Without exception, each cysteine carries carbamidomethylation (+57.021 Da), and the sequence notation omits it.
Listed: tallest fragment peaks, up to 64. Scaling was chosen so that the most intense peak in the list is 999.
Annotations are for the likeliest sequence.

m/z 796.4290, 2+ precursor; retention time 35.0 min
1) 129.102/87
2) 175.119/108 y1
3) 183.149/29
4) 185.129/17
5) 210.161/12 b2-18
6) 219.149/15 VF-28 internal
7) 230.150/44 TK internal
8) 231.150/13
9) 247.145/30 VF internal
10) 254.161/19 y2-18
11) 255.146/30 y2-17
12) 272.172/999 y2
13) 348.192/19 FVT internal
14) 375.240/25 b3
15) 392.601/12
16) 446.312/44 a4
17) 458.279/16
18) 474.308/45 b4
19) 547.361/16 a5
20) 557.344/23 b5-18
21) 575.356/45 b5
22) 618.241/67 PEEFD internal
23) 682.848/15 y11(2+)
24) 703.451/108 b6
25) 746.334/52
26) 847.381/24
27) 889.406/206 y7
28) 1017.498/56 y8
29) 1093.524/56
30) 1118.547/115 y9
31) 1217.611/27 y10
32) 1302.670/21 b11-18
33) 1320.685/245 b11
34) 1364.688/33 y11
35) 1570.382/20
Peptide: KVFVTKPEEFDPR, 99%
Calculated monoisotopic mass: 1590.8406 Da | Precursor error: +1.8 ppm | Intensity explained: 88% | Backbone bonds with an ion: 7 of 12 | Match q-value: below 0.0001 | Residues the ladder does not order: K1-V2, P7-D11

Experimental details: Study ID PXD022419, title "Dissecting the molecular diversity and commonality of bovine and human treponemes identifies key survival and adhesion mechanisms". Sample details: organism: Treponema phagedenis; material: cell pellet. The peptides result from digestion with trypsin. Spectra from Q Exactive.